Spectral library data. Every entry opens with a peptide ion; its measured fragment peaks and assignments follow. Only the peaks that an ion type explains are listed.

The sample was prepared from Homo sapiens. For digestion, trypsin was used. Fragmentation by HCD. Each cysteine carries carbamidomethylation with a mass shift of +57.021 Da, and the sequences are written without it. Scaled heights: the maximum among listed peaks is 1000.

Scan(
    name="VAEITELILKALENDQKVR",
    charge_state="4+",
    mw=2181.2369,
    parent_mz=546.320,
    Mz=np.array([102.0556,143.1181,171.1130,175.1192,274.1870,300.1567,326.1711,344.1821,402.2822,457.2675,536.7900,600.8398,657.3792,713.9242,759.4081,770.4620,834.9816,877.0014,885.5095,888.4554,1001.5405,1072.5754,1200.6808,1313.7483]),
    rel_int=np.array([355,1000,732,488,141,144,235,412,132,196,110,279,309,228,283,226,136,101,214,348,379,657,286,191]),
    label=["Imm-E","a2","b2","y1","y2","b3","int. EIT-H2O","int. EIT","y3","int. ITEL","y9 2+","y10 2+","y11 2+","y12 2+","y6","y13 2+","y14 2+","y15-NH3 2+","y15 2+","y7","y8","y9","y10","y11"]
)
Match confidence: good, 90%

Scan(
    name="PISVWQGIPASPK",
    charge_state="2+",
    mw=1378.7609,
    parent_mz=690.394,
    Mz=np.array([129.1037,130.0882,147.1139,159.0936,183.1511,201.1255,211.1460,226.1580,244.1676,256.1311,280.1688,298.1792,299.1763,315.1481,331.2020,369.2530,379.2370,397.2465,481.2817,499.2928,669.4027,780.4363,797.4584,983.5413,1082.6094,1169.6395]),
    rel_int=np.array([163,55,160,125,973,165,362,126,308,46,408,281,98,116,189,57,205,71,167,1000,456,170,145,416,47,341]),
    label=["y1-H2O","y1-NH3","y1","Imm-W","a2","int. IS","b2","y2-H2O","y2","int. PAS","b3-H2O","b3","int. QGI","int. WQ","y3","a4","b4-H2O","b4","y5-H2O","y5","y7","y8-NH3","y8","y9","y10","y11"]
)
Match confidence: firm, 99%

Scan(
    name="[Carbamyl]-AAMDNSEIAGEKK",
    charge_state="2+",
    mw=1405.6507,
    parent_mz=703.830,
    Mz=np.array([101.0712,104.0529,115.0501,129.0660,129.1020,130.0861,147.1119,158.0917,186.0873,203.0846,247.0739,275.2074,318.1102,361.1152,461.2716,532.3078,645.3904,774.4425,861.4589,975.5013,1073.5039,1090.5315,1221.5594]),
    rel_int=np.array([76,608,549,102,834,226,420,92,1000,88,86,300,98,74,247,443,214,92,230,295,71,351,176]),
    label=["int. AG-CO","Imm-M","b1","int. AG","y1-H2O","y1-NH3","y1","a2","b2","int. AM","int. MD","y2","int. AMD","int. MDN","y4","y5","y6","y7","y8","y9","y10-NH3","y10","y11"]
)
Match confidence: firm, 99%